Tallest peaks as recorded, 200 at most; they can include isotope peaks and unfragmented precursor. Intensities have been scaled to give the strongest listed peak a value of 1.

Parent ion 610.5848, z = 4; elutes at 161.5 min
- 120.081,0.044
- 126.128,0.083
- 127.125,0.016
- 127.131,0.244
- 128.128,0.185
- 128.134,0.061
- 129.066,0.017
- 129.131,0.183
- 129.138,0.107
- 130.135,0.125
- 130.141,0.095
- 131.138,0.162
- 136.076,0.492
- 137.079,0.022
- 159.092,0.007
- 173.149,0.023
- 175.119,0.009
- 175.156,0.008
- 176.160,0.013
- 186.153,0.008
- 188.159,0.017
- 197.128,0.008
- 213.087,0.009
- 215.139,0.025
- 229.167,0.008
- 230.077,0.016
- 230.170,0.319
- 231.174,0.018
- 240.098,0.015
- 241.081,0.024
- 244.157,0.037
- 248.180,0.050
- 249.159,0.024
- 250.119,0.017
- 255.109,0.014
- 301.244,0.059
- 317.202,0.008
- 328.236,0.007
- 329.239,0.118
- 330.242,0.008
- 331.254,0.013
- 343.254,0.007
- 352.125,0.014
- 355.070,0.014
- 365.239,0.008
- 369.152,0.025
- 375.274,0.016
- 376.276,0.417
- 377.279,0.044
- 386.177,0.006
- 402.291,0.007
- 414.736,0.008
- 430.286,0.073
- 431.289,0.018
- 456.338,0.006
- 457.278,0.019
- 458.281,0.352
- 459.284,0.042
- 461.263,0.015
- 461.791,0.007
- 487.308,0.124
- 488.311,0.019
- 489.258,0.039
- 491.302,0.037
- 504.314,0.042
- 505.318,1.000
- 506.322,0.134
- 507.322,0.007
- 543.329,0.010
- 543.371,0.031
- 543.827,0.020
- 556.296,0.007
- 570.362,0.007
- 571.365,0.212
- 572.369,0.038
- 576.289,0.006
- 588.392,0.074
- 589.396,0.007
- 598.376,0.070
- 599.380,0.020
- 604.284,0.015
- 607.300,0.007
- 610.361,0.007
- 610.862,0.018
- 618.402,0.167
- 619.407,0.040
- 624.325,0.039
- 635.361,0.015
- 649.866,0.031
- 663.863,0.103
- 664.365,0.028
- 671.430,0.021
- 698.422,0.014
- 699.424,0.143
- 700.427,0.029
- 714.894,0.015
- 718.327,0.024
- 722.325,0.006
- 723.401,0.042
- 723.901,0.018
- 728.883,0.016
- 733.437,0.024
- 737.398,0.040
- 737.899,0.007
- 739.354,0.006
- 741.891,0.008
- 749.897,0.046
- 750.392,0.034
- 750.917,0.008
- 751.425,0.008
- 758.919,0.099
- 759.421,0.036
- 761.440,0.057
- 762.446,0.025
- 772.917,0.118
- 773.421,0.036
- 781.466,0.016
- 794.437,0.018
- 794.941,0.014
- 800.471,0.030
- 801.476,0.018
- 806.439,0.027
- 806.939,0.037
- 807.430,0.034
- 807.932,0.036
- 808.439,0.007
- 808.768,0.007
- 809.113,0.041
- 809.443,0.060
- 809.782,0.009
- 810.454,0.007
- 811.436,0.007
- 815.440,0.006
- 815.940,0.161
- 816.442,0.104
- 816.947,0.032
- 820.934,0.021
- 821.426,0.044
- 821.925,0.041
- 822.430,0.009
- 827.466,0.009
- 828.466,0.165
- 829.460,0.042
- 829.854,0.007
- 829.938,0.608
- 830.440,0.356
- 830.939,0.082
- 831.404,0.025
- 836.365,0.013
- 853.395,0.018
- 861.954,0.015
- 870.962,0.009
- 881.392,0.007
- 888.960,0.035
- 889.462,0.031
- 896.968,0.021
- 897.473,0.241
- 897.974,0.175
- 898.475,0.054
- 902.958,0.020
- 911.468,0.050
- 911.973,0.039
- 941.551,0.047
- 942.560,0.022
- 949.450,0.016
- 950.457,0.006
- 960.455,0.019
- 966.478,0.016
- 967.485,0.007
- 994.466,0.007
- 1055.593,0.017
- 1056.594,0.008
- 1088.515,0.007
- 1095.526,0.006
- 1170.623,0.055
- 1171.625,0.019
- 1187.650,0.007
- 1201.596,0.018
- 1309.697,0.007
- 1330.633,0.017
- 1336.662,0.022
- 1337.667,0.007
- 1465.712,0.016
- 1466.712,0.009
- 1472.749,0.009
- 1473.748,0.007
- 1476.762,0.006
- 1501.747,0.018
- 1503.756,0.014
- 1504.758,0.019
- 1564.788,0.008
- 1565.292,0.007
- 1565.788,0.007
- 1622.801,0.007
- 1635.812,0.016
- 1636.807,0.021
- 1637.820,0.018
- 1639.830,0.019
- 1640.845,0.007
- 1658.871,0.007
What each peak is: 376.276 = y1; 505.318 = y2; 618.402 = y3; 781.466 = y4; 635.361 = y8^2+; 749.897 = y10^2+; 806.439 = y11^2+; 870.962 = y12^2+; 329.239 = b1; 458.281 = b2; 571.365 = b3; 699.424 = b4; 828.466 = b5; 941.551 = b6; 1055.593 = b7; 1170.623 = b8; 663.863 = b9^2+; 737.398 = b10^2+; 772.917 = b11^2+; 1658.871 = b12; 829.938 = b12^2+; 911.468 = b13^2+; 487.308 = y2-18; 244.157 = y2-18^2+; 861.954 = y12-18^2+; 811.436 = b5-17; 1309.697 = b9-17; 728.883 = b10-17^2+; 820.934 = b12-18^2+; 821.426 = b12-17^2+; 902.958 = b13-17^2+; 301.244 = a1; 430.286 = a2; 543.371 = a3; 671.430 = a4; 800.471 = a5; 230.077 = ND internal; 386.177 = NDR internal; 489.258 = RFAN internal; 120.081 = immonium F; 136.076 = immonium Y; 230.170 = whole tag; 126.128 = reporter ion; 127.125 = reporter ion; 127.131 = reporter ion; 128.128 = reporter ion; 128.134 = reporter ion; 129.131 = reporter ion; 129.138 = reporter ion; 130.135 = reporter ion; 130.141 = reporter ion; 131.138 = reporter ion; 137.079 = immonium Y isotope; 231.174 = whole tag isotope; 330.242 = b1 isotope; 377.279 = y1 isotope; 431.289 = a2 isotope; 459.284 = b2 isotope; 488.311 = y2-18 isotope; 506.322 = y2 isotope; 507.322 = y2 2nd isotope; 572.369 = b3 isotope; 619.407 = y3 isotope; 664.365 = b9^2+ isotope; 700.427 = b4 isotope; 737.899 = b10^2+ isotope; 750.392 = y10^2+ isotope; 773.421 = b11^2+ isotope; 801.476 = a5 isotope; 806.939 = y11^2+ isotope; 821.925 = b12-17^2+ isotope; 822.430 = b12-17^2+ 2nd isotope; 830.440 = b12^2+ isotope; 830.939 = b12^2+ 2nd isotope; 911.973 = b13^2+ isotope; 942.560 = b6 isotope; 1056.594 = b7 isotope; 1171.625 = b8 isotope
Best hit: (tmt)-VELQELNDRFANYIEK(tmt) (confidence 99%)
Monoisotopic mass: 2438.3211 Da | Explained intensity: 73% | Bond coverage: 15 of 15 | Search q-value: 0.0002 | Protein: Desmin (DES, P17661) | Protein's organism: Homo sapiens

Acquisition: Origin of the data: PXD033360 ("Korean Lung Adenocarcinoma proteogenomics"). Sample source (organism): Homo sapiens. The sample: material: lung tissue; clinical group: never-smoker lung adenocarcinoma without EGFR or ALK alteration; extract: tryptic peptides, high-pH reversed-phase fraction, global proteome; fraction: 19. The proteins underwent trypsin digestion. The peptide ions were fragmented by HCD; the mass spectrometer was Q Exactive.